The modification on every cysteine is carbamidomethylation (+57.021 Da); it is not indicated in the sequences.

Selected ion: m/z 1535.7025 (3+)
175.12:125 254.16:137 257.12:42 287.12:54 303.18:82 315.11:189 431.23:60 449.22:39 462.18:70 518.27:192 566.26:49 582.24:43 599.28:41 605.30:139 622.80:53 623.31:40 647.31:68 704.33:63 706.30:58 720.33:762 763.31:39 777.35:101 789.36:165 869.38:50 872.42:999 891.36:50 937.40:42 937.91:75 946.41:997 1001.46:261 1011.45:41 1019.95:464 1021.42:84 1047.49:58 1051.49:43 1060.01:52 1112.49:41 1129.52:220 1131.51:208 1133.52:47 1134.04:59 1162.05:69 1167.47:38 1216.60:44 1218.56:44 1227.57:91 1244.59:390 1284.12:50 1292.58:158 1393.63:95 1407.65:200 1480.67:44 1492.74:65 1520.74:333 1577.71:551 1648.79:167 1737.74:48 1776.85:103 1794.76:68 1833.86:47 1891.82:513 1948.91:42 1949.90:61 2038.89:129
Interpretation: RPSYTN(deam)GPQEIYIQQGN(deam)GIFGMIFPGCPSTYQEPQESQQR (prob. 98%)
Modified residues: deamidation on N6 and deamidation on N17
Formula: C201H298N54O67S2
Calculated monoisotopic mass: 4604.1013 Da
Protein: Glycinin G2 (GY2, P04405)
Residues: 78-117
Taxon: Glycine max
Measured neutral mass: 4604.086 Da
Ion assignments:
175.12 125 y1
254.16 137 b2
257.12 42 internal QQ
287.12 54 unassigned
303.18 82 y2
315.11 189 internal PGC
431.23 60 y3
449.22 39 internal IFGM
462.18 70 internal FPGC
518.27 192 y4
566.26 49 b10^2+
582.24 43 unassigned
599.28 41 unassigned
605.30 139 b5
622.80 53 b11^2+
623.31 40 unassigned
647.31 68 y5
704.33 63 b12^2+
706.30 58 internal PSTYQE
720.33 762 b6
763.31 39 unassigned
777.35 101 b7
789.36 165 y13^2+
869.38 50 y14^2+
872.42 999 y7
891.36 50 unassigned
937.40 42 y16-H2O^2+
937.91 75 y16-NH3^2+
946.41 997 y16^2+
1001.46 261 y8
1011.45 41 unassigned
1019.95 464 y17^2+
1021.42 84 unassigned
1047.49 58 unassigned
1051.49 43 b19-NH3^2+
1060.01 52 b19^2+
1112.49 41 y9-NH3
1129.52 220 y9
1131.51 208 b10
1133.52 47 unassigned
1134.04 59 unassigned
1162.05 69 b21^2+
1167.47 38 unassigned
1216.60 44 a11
1218.56 44 b22-H2O^2+
1227.57 91 b22^2+
1244.59 390 b11
1284.12 50 b23^2+
1292.58 158 y10
1393.63 95 y11
1407.65 200 b12
1480.67 44 y12
1492.74 65 a13
1520.74 333 b13
1577.71 551 y13
1648.79 167 b14
1737.74 48 y14
1776.85 103 b15
1794.76 68 y15
1833.86 47 b16
1891.82 513 y16
1948.91 42 b17
1949.90 61 b17 13C
2038.89 129 y17

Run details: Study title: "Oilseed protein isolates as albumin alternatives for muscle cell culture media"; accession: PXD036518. The sample: organism: Glycine max; material: soybean protein isolate; extract: alkaline extraction, acid precipitation, soluble at pH 7.2, ultrafiltration 3 kDa. Digestion protease: trypsin. Spectra were recorded on Orbitrap Exploris 480 using HCD fragmentation.